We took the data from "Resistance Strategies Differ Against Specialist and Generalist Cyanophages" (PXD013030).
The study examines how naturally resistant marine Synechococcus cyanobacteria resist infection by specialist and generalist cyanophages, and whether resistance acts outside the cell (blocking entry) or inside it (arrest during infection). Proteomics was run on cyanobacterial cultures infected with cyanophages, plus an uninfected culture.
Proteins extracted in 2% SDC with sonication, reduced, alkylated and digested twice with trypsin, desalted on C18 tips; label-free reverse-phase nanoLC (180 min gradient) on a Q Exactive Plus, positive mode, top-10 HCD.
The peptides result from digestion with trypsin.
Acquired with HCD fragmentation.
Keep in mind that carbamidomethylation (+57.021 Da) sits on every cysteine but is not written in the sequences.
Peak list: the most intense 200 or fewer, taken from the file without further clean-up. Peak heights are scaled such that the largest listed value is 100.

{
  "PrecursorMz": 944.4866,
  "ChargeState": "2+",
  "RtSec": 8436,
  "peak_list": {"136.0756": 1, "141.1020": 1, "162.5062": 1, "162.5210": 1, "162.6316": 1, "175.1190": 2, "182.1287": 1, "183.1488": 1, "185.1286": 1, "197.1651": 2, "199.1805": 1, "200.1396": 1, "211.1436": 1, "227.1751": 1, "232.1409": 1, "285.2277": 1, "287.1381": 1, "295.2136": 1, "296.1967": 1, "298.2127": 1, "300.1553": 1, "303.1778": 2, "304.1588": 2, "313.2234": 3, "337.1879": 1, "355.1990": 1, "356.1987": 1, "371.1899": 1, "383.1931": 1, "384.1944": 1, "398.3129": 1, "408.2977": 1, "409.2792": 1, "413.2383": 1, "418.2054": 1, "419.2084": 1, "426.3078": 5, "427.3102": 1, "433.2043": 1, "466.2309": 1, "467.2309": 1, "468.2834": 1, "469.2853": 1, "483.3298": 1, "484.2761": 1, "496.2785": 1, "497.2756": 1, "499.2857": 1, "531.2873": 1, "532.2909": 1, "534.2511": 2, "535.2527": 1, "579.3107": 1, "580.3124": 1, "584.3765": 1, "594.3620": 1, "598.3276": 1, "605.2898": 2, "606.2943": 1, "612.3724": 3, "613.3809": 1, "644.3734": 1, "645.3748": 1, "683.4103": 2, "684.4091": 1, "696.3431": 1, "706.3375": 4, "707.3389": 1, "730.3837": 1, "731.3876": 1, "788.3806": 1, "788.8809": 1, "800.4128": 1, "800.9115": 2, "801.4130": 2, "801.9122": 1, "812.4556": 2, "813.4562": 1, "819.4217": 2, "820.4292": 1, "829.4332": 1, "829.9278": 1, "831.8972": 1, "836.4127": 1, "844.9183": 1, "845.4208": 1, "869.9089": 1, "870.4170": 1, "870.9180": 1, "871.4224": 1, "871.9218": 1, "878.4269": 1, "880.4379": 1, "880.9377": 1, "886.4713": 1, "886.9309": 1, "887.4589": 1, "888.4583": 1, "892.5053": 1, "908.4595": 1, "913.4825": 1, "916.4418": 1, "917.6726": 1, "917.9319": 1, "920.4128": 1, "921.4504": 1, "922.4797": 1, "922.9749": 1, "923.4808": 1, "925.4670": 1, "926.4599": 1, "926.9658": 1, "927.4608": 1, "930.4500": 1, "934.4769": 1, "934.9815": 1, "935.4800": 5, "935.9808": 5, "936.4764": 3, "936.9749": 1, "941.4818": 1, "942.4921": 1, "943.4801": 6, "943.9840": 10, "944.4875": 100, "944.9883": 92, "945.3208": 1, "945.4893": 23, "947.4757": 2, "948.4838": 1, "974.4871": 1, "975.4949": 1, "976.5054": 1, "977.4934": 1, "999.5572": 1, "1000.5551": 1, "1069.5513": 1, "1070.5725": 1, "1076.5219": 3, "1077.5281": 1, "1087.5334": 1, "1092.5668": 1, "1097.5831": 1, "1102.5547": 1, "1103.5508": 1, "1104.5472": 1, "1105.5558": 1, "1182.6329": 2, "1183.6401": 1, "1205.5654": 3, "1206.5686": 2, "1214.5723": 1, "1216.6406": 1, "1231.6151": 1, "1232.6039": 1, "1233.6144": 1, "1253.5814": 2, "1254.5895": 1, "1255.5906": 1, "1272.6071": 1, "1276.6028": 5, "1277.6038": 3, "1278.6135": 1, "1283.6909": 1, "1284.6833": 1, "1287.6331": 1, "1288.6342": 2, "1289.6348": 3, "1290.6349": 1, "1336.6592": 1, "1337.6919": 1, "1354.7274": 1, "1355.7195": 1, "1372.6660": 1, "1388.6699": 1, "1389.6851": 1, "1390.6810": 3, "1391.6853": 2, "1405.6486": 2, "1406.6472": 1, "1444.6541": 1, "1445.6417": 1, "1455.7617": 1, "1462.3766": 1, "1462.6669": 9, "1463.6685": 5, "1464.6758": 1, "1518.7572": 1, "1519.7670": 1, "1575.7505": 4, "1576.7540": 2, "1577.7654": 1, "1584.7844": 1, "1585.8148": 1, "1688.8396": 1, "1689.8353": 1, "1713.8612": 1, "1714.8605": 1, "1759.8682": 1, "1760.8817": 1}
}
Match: KALLGEAEEQITATEER - secure
Modified residues: none
Formula: C79H134N22O31
Matched intensity: 81%
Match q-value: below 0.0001
Neutral mass: 1886.959 Da
Stretches of unproven order: none
Peak identities:
- 944.49: parent++
- 944.99: parent++ isotope
- 945.49: parent++ 2nd isotope
- 1462.67: y(13)+
- 935.98: parent-H2O++ isotope
- 1463.67: y(13)+ isotope
- 1276.60: y(11)+
- 426.31: b(4)+
- 935.48: parent-H2O++
- 706.34: y(6)+
- 1575.75: y(14)+
- 1205.57: y(10)+
- 1076.52: y(9)+
- 612.37: b(6)+
- 1277.60: y(11)+ isotope
- 313.22: b(3)+
- 936.48: parent-H2O++ 2nd isotope
- 1576.75: y(14)+ isotope
- 947.48: y(8)+
- 1405.65: y(12)+
- 175.12: y(1)+
- 304.16: y(2)+
- 605.29: y(5)+
- 683.41: b(7)+
- 819.42: y(7)+
- 1206.57: y(10)+ isotope
- 1182.63: b(11)+
- 534.25: y(4)+
- 812.46: b(8)+
- 398.31: a(4)+
- 1077.53: y(9)+ isotope
- 1069.55: b(10)+
- 1759.87: y(16)+
- 1688.84: y(15)+
- 1464.68: y(13)+ 2nd isotope
- 483.33: b(5)+
- 1183.64: b(11)+ isotope
- 295.21: b(3)-H2O+
- 707.34: y(6)+ isotope
- 1406.65: y(12)+ isotope
- 427.31: b(4)+ isotope
- 820.43: y(7)+ isotope
- 845.42: y(15)++ isotope
- 936.97: parent-H2O++ 3rd isotope
- 1760.88: y(16)+ isotope
- 433.20: y(3)+
- 844.92: y(15)++
- 200.14: b(2)+
- 1689.84: y(15)+ isotope
- 613.38: b(6)+ isotope
- 1283.69: b(12)+
- 948.48: y(8)+ isotope
- 1354.73: b(13)+
- 1355.72: b(13)+ isotope
- 296.20: b(3)-NH3+
- 684.41: b(7)+ isotope
- 182.13: b(2)-H2O+
- 227.18: int(LL)
- 788.38: y(14)++
- 1278.61: y(11)+ 2nd isotope
- 298.21: int(ALL)
- 1713.86: b(16)+
- 584.38: a(6)+
- 199.18: int(LL-CO)
- 413.24: int(LLGE)
- 1284.68: b(12)+ isotope
- 813.46: b(8)+ isotope
- 408.30: b(4)-H2O+
- 606.29: y(5)+ isotope
- 185.13: int(AL)
- 1577.77: y(14)+ 2nd isotope
- 1445.64: y(13)-NH3+
- 535.25: y(4)+ isotope
- 371.19: int(EQI)
- 930.45: y(8)-NH3+
- 1444.65: y(13)-H2O+
- 287.14: y(2)-NH3+
- 300.16: int(LGE)
- 1337.69: b(13)-NH3+
- 880.94: y(16)++ isotope
- 1714.86: b(16)+ isotope
- 409.28: b(4)-NH3+
- 788.88: y(14)++ isotope
- 880.44: y(16)++
- 1455.76: b(14)+
- 594.36: b(6)-H2O+
- 285.23: a(3)+
- 836.41: y(15)-NH3++